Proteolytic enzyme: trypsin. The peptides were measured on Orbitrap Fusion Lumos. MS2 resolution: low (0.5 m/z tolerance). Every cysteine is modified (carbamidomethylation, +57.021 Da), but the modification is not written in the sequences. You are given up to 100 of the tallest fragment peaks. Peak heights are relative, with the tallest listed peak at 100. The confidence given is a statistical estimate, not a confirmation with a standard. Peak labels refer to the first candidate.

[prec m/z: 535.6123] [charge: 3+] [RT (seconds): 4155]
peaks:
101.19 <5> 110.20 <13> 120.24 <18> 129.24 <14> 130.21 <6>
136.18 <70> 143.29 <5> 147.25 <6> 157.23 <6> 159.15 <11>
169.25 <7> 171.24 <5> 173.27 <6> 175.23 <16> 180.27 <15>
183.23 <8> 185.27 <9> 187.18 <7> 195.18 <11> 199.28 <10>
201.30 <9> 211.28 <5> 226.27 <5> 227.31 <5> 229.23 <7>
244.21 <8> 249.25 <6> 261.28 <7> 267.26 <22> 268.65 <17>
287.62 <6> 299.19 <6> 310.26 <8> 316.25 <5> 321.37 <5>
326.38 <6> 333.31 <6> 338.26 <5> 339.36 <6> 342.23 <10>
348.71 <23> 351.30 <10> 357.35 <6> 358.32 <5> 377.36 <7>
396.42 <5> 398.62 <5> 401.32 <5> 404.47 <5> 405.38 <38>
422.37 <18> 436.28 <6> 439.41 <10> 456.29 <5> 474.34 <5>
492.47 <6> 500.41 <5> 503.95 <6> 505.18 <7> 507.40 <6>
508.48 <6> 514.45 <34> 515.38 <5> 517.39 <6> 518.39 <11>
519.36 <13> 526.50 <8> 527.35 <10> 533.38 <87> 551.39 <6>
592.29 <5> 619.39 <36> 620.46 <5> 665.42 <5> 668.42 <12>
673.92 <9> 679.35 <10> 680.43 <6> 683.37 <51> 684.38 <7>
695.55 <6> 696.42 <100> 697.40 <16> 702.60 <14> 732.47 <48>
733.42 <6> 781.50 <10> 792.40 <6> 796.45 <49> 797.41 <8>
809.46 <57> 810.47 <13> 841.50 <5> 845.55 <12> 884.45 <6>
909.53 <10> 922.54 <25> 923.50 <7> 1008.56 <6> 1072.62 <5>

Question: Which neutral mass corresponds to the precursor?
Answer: The m/z less the proton mass (1.00728), all multiplied by 3, is 1603.815 Da.

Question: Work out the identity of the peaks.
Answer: y1 +R at 175.23, y2 +Y at 338.26, y3 +T at 439.41, y4^2+ +P at 268.65, y5 +M(+15.99) at 683.37, y5^2+ at 342.23, y6 +L at 796.45, y7 +L at 909.53, y8 +Y at 1072.62, b2 +HG at 195.18, b5 +PLQ at 533.38, b5^2+ at 267.26, b6 +Y at 696.42, b6^2+ at 348.71, b7 +L at 809.46, b8 +L at 922.54, y4-H2O at 518.39, y4-NH3 at 519.36, b6-NH3 at 679.35, b7^2+ or b4 at 405.38, imm(H) at 110.20, imm(Y) at 136.18, b6-NH3 iso1 at 680.43, y5 iso1 at 684.38, b6 iso1 at 697.40, y6 iso1 at 797.41, b7 iso1 at 810.47, b8 iso1 at 923.50

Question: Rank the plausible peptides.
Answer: HGPLQYLLM(+15.99)PTYR
Probability correct: 99%

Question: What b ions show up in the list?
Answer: b2, b5, b6, b7 and b8.